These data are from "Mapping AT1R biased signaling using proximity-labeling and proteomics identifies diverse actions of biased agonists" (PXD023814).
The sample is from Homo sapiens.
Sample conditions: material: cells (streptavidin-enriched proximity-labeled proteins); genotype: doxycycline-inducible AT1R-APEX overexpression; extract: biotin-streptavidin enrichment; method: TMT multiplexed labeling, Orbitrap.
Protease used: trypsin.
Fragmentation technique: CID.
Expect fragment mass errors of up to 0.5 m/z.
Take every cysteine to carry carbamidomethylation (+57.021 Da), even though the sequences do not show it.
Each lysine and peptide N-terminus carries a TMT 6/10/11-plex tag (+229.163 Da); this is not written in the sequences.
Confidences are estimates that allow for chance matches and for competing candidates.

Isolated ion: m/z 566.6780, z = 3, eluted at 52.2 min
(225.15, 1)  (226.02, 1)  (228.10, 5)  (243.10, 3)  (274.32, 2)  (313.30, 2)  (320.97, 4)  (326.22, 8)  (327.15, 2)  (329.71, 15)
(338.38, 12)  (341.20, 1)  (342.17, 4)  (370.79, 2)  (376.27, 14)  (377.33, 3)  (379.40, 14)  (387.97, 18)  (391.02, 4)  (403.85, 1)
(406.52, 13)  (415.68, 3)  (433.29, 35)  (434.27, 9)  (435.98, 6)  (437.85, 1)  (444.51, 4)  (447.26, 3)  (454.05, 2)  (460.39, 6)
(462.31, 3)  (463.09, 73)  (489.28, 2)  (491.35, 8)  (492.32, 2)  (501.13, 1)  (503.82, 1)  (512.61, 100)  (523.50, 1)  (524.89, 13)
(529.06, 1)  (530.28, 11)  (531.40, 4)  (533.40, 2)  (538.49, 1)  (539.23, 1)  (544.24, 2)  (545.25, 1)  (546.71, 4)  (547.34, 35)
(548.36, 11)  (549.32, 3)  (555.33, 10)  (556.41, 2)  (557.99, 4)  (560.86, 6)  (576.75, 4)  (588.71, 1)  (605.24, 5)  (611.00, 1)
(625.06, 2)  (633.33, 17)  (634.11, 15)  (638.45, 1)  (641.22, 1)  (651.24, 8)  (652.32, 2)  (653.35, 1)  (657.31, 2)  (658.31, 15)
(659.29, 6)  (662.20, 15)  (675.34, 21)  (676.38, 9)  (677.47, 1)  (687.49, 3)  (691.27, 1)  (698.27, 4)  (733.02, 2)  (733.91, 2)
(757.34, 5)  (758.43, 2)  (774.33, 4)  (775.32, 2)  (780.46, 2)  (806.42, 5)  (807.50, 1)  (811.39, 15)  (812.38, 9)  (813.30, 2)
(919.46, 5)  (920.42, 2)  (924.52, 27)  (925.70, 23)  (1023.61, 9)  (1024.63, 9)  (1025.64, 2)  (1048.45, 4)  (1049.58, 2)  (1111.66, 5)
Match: PIEEIIVQNGK (near certain)
Calculated mass: 1697.0129 Da
Error: -0.4 ppm
Share of listed intensity explained: 64%
Organism: Homo sapiens
Order not fixed by the main ion series: P1-E4
Ions assigned: y4^2 = 338.38; y1 = 376.27; y1 13C = 377.33; y5^2 = 387.97; b5^2 = 406.52; y2 = 433.29; y2 13C = 434.27; y6^2 = 444.51; b6^2 = 463.09; b7^2 = 512.61; y3-17 = 530.28; y3-17 13C = 531.40; y3 = 547.34; y3 13C = 548.36; b9^2 = 633.33; y4-17 = 658.31; y4-17 13C = 659.29; b10^2 = 662.20; y4 = 675.34; y4 13C = 676.38; b4 = 698.27; b5 = 811.39; b5 13C = 812.38; b6 = 924.52; b7 = 1023.61; y8-18 = 1111.66